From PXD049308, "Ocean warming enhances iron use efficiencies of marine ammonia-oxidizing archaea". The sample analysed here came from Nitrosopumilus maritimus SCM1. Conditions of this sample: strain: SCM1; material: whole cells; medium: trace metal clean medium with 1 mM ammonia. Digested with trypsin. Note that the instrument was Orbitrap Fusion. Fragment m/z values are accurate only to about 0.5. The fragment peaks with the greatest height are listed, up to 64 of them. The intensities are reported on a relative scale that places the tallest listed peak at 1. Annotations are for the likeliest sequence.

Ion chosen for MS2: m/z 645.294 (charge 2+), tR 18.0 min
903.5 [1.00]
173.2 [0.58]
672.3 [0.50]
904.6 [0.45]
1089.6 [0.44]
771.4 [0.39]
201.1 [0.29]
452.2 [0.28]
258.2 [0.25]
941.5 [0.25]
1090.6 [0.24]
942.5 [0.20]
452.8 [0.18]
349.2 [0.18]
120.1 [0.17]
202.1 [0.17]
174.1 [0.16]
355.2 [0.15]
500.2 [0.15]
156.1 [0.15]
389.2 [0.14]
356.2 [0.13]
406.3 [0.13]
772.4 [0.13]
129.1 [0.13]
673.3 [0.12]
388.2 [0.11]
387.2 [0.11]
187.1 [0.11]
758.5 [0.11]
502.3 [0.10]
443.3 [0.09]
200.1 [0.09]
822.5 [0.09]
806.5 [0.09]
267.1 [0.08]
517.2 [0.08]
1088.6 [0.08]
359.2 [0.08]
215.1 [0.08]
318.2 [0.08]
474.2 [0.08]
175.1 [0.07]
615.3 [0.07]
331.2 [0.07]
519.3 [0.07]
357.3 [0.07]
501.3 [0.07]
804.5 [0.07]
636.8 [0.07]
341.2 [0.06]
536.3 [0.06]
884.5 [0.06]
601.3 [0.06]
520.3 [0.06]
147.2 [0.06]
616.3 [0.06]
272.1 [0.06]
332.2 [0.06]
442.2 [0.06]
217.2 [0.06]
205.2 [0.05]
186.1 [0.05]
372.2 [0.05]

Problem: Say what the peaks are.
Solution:
  120.1 imm F
  156.1 y1
  202.1 b2
  267.1 y2-NH3
  331.2 b3-H2O
  349.2 b3
  388.2 b4-H2O
  389.2 b4-NH3
  406.3 b4
  500.2 y4
  502.3 b5-NH3
  519.3 b5
  601.3 b6-NH3
  615.3 y5
  672.3 y6
  673.3 y6 13C
  771.4 y7
  884.5 y8
  941.5 y9
  1088.6 y10

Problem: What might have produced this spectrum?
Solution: NSFGLVGDSEQH (0.99)

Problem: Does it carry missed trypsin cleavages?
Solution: No site was missed.

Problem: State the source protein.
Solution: Glyoxalase/bleomycin resistance protein/dioxygenase (Nmar_1439, A9A3S3), residues 125 to 136.

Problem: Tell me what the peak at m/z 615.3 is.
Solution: Assignment for m/z 615.3: y5, i.e. the last 5 residues (DSEQH), charge 1+.